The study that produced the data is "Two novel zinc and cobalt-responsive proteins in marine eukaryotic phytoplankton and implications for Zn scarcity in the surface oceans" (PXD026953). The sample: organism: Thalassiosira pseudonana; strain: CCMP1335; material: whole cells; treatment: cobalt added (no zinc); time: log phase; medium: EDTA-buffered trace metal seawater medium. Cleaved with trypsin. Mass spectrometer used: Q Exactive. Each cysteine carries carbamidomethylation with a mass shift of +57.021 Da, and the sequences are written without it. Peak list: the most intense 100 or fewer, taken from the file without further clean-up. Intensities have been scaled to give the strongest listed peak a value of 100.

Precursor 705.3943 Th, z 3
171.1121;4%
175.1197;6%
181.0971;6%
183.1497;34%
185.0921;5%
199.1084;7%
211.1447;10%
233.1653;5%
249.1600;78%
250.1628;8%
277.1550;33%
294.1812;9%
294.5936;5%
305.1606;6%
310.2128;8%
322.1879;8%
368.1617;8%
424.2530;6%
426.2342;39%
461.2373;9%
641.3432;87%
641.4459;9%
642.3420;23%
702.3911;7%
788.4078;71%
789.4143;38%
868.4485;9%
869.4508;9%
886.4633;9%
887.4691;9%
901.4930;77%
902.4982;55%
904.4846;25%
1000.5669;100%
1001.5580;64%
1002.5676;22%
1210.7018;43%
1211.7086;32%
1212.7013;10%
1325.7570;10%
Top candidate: YITTPTLNPIVIFGYVFR
Match confidence: fairly high
Next best: nothing close
Modifications: none
Chemical formula: C104H156N22O25
Cleavages seen: 8 of 17
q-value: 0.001
Order not fixed by the main ion series: Y1-I2, T3-N8, P9-I10, G14-V16
Fragment assignments: 171.11: int. TP-CO, 175.12: y1+, 181.10: int. TP-H2O, 183.15: int. PI-CO, 199.11: int. TP, 211.14: int. PI, 249.16: a2+, 250.16: a2+ M+1, 277.16: b2+, 305.16: y2-NH3+, 310.21: int. PIV, 322.19: y2+, 368.16: int. FGY, 426.23: int. PTLN, 461.24: b4-H2O+, 641.34: y5+, 642.34: y5+ M+1, 788.41: y6+, 789.41: y6+ M+1, 886.46: b8-H2O+, 887.47: b8-H2O+ M+1, 901.49: y7+, 902.50: y7+ M+1, 904.48: b8+, 1000.57: y8+, 1210.70: y10+, 1211.71: y10+ M+1, 1212.70: y10+ M+2